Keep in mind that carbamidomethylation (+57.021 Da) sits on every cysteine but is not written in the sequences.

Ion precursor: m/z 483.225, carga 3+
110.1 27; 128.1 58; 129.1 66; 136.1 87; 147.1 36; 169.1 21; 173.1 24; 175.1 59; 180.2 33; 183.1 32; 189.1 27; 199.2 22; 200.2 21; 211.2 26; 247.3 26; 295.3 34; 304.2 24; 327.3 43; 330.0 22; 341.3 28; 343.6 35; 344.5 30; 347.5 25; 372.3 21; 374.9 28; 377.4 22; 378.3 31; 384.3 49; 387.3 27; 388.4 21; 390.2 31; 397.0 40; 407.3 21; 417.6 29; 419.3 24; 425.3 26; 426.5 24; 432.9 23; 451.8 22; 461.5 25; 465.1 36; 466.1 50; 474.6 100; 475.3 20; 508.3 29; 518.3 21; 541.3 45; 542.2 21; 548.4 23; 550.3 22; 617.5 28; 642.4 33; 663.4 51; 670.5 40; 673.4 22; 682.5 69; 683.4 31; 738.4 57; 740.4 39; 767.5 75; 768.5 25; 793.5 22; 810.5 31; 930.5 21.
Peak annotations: y1 at 147.1; y3 at 378.3; y4 at 541.3; y5 at 670.5; y6 at 767.5; y6(2+) at 384.3; y7 at 930.5; y7(2+) at 466.1; y9(3+) at 397.0; b4 at 518.3; b5(2+) at 341.3; y1-18 at 129.1; b3-17 at 372.3; immonium Y at 136.1; y4 isotope at 542.2; y6 isotope at 768.5
Putative peptide: LM[+15.9949]KEYPEYCAK [99%]
Modifications: oxidation on M2 | Molecular formula: C64H98N14O20S2 | Monoisotopic mass: 1446.6523 Da | Explained intensity: 30% | Bond coverage: 7 of 10 | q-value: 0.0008 | From protein: DUF6827 domain-containing protein (TGME49_306650, S8G6Z4) | Neutral mass: 1446.653 Da | Order taken from the database: L1-M2, K3-E4, C9-A10

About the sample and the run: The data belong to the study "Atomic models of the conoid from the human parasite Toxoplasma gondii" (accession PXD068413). This sample is of Toxoplasma gondii origin. The enzyme used for digestion was trypsin. Source instrument: Orbitrap Eclipse. MS2 resolution: low (0.5 m/z tolerance).